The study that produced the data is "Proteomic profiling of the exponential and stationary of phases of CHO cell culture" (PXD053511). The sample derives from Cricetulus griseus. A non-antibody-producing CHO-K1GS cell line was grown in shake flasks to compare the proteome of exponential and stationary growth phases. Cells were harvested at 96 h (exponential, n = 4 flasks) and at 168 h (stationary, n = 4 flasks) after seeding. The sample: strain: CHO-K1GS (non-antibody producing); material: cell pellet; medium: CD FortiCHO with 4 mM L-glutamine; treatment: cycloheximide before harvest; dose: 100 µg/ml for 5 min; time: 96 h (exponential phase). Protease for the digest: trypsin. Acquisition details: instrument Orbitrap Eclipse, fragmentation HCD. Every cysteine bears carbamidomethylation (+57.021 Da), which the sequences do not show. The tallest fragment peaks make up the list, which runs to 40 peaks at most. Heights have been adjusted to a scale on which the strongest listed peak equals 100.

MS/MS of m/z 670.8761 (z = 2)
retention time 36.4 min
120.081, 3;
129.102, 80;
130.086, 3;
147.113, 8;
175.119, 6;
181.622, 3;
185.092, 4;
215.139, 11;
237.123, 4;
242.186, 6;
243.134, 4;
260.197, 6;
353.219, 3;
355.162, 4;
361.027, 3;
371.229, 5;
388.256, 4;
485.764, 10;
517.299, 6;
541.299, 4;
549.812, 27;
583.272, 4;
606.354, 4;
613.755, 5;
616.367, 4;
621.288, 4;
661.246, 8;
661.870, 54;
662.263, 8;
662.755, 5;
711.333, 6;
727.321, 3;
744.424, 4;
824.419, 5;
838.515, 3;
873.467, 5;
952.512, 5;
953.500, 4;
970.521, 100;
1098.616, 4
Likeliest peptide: ELKPEQVEQLK
Certainty: almost certain
PTMs: none | Molecular formula: C59H101N15O20 | Calculated monoisotopic mass: 1339.7347 Da | Mass error: +2.2 ppm | Matched intensity: 85% | Backbone bonds with an ion: 10 of 10 | Neutral mass: 1339.738 Da | Order taken from the database: none
Peak annotations: 129.10: y1-H2O; 130.09: y1-NH3; 147.11: y1; 215.14: a2; 242.19: y2-H2O; 243.13: b2; 260.20: y2; 353.22: b3-H2O; 355.16: internal PEQ; 371.23: b3; 388.26: y3; 485.76: y8++; 517.30: y4; 541.30: y9-NH3++; 549.81: y9++; 583.27: internal PEQVE; 606.35: y10++; 616.37: y5; 661.87: precursor-H2O++; 711.33: internal PEQVEQ; 744.42: y6; 873.47: y7; 952.51: y8-H2O; 953.50: b8; 970.52: y8; 1098.62: y9